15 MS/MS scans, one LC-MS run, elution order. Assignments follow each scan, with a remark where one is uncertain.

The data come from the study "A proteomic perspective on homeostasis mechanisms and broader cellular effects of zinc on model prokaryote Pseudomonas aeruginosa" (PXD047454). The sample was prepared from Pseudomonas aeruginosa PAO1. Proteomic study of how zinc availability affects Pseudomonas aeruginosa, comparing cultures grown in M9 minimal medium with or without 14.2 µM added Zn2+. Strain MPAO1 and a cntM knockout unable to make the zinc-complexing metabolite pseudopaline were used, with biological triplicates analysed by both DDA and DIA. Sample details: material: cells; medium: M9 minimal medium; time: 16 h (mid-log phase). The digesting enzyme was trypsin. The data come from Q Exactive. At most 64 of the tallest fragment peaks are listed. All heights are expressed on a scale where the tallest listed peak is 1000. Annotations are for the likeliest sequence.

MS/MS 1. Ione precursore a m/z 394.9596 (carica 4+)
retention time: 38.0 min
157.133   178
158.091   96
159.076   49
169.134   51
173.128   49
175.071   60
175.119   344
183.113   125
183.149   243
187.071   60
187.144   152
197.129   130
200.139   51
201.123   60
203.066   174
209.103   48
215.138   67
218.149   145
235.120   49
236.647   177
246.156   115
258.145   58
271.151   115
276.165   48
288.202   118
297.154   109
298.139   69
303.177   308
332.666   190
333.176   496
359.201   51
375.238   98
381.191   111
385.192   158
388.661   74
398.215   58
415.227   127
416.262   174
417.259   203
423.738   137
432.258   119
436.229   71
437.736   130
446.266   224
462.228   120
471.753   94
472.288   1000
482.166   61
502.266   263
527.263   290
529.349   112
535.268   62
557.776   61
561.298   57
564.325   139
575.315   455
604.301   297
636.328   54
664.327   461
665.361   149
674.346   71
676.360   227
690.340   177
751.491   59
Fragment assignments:
- y3, 333.176
- y4, 446.266
- y10^2, 561.298
- y11^3, 398.215
- y12^3, 436.229
- b2, 271.151
- b3, 385.192
- b5, 527.263
- b6, 664.327
- b6^2, 332.666
- b7^2, 381.191
- b8^2, 437.736
- y2-H2O, 258.145
- b10-NH3^2, 557.776
- a6, 636.328
ID: RNNAAHPIEQIGEK - 99%
Error: -1.6 ppm
Neutral mass: 1575.809 Da

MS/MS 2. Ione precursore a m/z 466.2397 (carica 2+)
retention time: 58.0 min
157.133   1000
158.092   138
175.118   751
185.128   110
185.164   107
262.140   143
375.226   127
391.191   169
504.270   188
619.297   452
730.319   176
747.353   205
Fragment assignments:
- y2, 262.140
- y3, 375.226
- y4, 504.270
- y5, 619.297
- y6, 747.353
- b2, 185.128
- y6-NH3, 730.319
- a2, 157.133
ID: ALQDELDK - 99%
Error: -1.0 ppm
Neutral mass: 930.465 Da

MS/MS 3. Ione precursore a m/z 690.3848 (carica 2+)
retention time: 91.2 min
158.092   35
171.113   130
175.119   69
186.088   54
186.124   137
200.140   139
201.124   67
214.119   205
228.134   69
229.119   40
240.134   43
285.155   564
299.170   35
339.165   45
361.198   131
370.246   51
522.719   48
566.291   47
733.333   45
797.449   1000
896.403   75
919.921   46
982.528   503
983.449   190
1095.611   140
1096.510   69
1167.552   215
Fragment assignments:
- y7, 797.449
- y9, 982.528
- y10, 1095.611
- b2, 171.113
- b3, 285.155
- b6-NH3, 566.291
- int. AN-CO, 158.092
- int. AN, 186.088
- int. NL-CO, 200.140
- int. NL, 228.134
- int. ANL, 299.170
ID: VANLGQPTLVRPD - 90%
Error: -1.3 ppm
Neutral mass: 1378.755 Da
Apparently also in the isolation window: NVALSYAC(+57.02)GVGGGR (2+), giving y1 175.119, b2 214.119, y8 733.333, y9 896.403, y11 1096.510, y12 1167.552

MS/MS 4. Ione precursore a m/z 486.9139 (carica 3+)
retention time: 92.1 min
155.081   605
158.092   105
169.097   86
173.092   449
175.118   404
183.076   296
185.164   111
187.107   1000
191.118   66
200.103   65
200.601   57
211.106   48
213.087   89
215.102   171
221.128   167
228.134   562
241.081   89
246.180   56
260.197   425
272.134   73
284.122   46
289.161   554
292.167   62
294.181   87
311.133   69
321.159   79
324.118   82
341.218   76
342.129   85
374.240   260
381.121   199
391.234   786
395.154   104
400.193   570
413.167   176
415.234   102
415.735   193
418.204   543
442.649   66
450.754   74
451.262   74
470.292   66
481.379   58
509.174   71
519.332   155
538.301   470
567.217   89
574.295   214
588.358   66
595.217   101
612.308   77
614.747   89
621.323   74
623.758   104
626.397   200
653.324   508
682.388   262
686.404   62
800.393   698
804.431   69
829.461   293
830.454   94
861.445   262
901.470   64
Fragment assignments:
- y2, 294.181
- y3, 391.234
- y4, 519.332
- y5, 682.388
- y6, 829.461
- y6^2, 415.234
- y7^2, 450.754
- b2-H2O, 183.076
- b3-H2O, 311.133
- a2, 173.092
ID: EAQETAFYKPFK - 99%
Error: +0.5 ppm
Neutral mass: 1457.720 Da

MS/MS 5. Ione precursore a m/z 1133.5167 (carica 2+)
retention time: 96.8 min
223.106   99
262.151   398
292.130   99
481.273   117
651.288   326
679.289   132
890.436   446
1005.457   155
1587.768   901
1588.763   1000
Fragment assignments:
- y2, 262.151
- y9, 890.436
- y10, 1005.457
- y16, 1587.768
- b5, 679.289
- a2, 223.106
- a5, 651.288
- int. YQ, 292.130
- y16 13C, 1588.763
ID: SYYQHPSAIVDDGAQIGSDSR - 60%
Neutral mass: 2265.019 Da

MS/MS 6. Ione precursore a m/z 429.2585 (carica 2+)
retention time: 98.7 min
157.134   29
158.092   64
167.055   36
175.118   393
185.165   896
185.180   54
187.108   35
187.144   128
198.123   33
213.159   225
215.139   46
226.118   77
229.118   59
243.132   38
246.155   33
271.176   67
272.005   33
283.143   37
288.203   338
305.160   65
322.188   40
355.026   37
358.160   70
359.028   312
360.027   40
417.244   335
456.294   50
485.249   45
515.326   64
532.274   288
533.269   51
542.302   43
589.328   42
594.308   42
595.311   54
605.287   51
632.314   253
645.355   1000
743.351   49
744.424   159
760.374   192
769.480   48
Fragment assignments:
- y1, 175.118
- y2, 288.203
- y3, 417.244
- y4, 532.274
- y5, 645.355
- y6, 744.424
- b2, 213.159
- y1-NH3, 158.092
- y2-NH3, 271.176
- a2, 185.165
- int. EI-CO, 215.139
- int. LD, 229.118
- int. EI, 243.132
- int. LDE, 358.160
ID: LVLDEIR - 95%
Error: +0.7 ppm
Neutral mass: 856.502 Da

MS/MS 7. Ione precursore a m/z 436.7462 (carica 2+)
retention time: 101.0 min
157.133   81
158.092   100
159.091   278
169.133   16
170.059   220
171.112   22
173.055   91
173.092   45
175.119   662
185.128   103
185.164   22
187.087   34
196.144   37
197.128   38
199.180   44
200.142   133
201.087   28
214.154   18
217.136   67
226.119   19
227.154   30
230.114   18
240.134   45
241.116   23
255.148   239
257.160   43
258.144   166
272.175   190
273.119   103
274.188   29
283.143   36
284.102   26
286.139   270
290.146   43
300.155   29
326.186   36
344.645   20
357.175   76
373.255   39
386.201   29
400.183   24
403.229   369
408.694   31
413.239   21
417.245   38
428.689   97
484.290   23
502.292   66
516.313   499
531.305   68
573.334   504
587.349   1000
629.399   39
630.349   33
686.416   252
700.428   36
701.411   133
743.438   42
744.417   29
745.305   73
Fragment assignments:
- y1, 175.119
- y2, 290.146
- y3, 403.229
- y4, 516.313
- y5, 587.349
- y6, 700.428
- b2, 173.055
- b3, 286.139
- b4, 357.175
- y1-NH3, 158.092
- y2-NH3, 273.119
- y3-NH3, 386.201
- a3, 258.144
- int. LA-CO, 157.133
- int. GL, 171.112
- int. LA, 185.128
- int. ALID, 413.239
ID: DGLALIDR - 99%
Error: +1.7 ppm
Neutral mass: 871.478 Da

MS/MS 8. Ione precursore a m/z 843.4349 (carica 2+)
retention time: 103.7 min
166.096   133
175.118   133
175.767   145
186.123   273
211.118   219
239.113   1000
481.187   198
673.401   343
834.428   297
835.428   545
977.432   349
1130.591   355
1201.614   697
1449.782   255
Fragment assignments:
- y1, 175.118
- y6, 673.401
- y11, 1130.591
- y12, 1201.614
- b2, 239.113
- a2, 211.118
- prec-H2O^2, 834.428
ID: HTFVAGDIGDSQLVAR - 90%
Error: +1.2 ppm
Neutral mass: 1684.855 Da

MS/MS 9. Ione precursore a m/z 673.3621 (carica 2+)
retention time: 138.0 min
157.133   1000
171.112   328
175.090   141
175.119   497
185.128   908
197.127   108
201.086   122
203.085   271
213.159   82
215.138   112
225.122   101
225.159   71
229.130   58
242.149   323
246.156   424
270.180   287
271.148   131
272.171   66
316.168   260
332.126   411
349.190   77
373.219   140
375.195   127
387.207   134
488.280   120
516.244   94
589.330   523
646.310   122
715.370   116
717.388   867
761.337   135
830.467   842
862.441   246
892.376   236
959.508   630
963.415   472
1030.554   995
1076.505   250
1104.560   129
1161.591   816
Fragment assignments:
- y1, 175.119
- y2, 246.156
- y3, 375.195
- y4, 488.280
- y5, 589.330
- y6, 717.388
- y7, 830.467
- y8, 959.508
- y9, 1030.554
- y10, 1161.591
- b2, 185.128
- b3, 316.168
- b4, 387.207
- b5, 516.244
- y2-NH3, 229.130
- a2, 157.133
- int. MA-CO, 175.090
- int. TL-H2O, 197.127
- int. AE, 201.086
- int. MA, 203.085
- int. TL, 215.138
- int. IQ, 242.149
- int. MAE, 332.126
ID: AIMAEIQTLEAR - 99%
Error: +1.9 ppm
Neutral mass: 1344.710 Da
Apparently also in the isolation window: GLVLAMDELNDR (2+), giving b2 171.112, b3 270.180, y5 646.310, y6 761.337, y7 892.376, y8 963.415, y9 1076.505

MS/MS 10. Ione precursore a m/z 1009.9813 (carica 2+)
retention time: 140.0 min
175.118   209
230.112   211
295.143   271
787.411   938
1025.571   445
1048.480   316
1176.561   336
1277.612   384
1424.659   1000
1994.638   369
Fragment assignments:
- y1, 175.118
- y7, 787.411
- y9, 1048.480
- y12, 1424.659
- b2, 295.143
- int. TQ, 230.112
ID: FFATQFTQC(+57.02)TPPTMVSR - 90%
Error: +4.5 ppm
Neutral mass: 2017.948 Da

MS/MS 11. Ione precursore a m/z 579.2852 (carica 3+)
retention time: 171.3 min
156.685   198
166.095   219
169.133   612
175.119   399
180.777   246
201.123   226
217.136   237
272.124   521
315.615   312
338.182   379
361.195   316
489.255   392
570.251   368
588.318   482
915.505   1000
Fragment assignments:
- y1, 175.119
- y2, 361.195
- y3, 489.255
- y4, 588.318
- b3, 272.124
ID: DGVIWYDGELVQWR - 90%
Error: -1.6 ppm
Neutral mass: 1734.834 Da

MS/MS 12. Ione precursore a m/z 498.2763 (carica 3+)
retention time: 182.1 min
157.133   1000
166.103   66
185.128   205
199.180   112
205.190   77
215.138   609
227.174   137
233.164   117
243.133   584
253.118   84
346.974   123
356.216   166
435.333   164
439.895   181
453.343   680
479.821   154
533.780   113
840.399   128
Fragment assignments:
- y2, 253.118
- y7, 840.399
- y9^2, 533.780
- b2, 185.128
- a2, 157.133
- int. LLE, 356.216
ID: ALLELLIEHAHYA - 90%
Error: -1.0 ppm
Neutral mass: 1491.807 Da

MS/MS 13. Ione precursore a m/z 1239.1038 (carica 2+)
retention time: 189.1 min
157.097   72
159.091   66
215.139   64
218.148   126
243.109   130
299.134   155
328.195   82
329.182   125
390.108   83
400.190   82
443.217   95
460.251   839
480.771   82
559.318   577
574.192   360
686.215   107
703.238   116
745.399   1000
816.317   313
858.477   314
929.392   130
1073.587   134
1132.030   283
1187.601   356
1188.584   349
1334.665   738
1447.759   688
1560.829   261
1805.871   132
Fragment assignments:
- y2, 218.148
- y4, 460.251
- y5, 559.318
- y6, 745.399
- y7, 858.477
- y10, 1187.601
- y11, 1334.665
- y12, 1447.759
- y13, 1560.829
- y19^2, 1132.030
- b2, 215.139
- y3-H2O, 328.195
- y3-NH3, 329.182
- y4-NH3, 443.217
- int. NQ, 243.109
- int. PSN, 299.134
- int. NC(+57.02)D, 390.108
- int. PSNC(+57.02)D, 574.192
- W immonium, 159.091
ID: LTPSNC(+57.02)DELLFDDVIWVNQAK - 99%
Error: -0.6 ppm
Neutral mass: 2476.193 Da

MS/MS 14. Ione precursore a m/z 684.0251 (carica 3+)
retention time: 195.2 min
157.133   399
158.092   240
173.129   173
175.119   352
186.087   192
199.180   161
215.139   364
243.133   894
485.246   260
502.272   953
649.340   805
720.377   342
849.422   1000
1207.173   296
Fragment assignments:
- y1, 175.119
- y5, 502.272
- y6, 649.340
- y7, 720.377
- y8, 849.422
- b2, 243.133
- y1-NH3, 158.092
- y5-NH3, 485.246
- a2, 215.139
ID: ELIGATPASTFLEAFGNGVR - 90%
Error: +0.2 ppm
Neutral mass: 2049.053 Da

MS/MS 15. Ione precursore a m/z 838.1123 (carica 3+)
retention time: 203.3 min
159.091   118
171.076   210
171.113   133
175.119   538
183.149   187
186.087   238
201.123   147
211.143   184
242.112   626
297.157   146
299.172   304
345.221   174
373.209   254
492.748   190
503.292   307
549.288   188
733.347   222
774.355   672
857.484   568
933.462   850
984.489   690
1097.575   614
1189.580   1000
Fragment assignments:
- y1, 175.119
- y4, 503.292
- y6, 733.347
- y8, 933.462
- y11, 1189.580
- b7, 774.355
- b9, 984.489
- b9^2, 492.748
- b10, 1097.575
- b10^2, 549.288
- int. IG, 171.113
- int. PL-CO, 183.149
- int. GQ, 186.087
- int. SL, 201.123
- int. PL, 211.143
- int. IGQ, 299.172
ID: VHFADGFPLLLIGQASLDDLSQR - 90%
Error: +1.2 ppm
Neutral mass: 2511.315 Da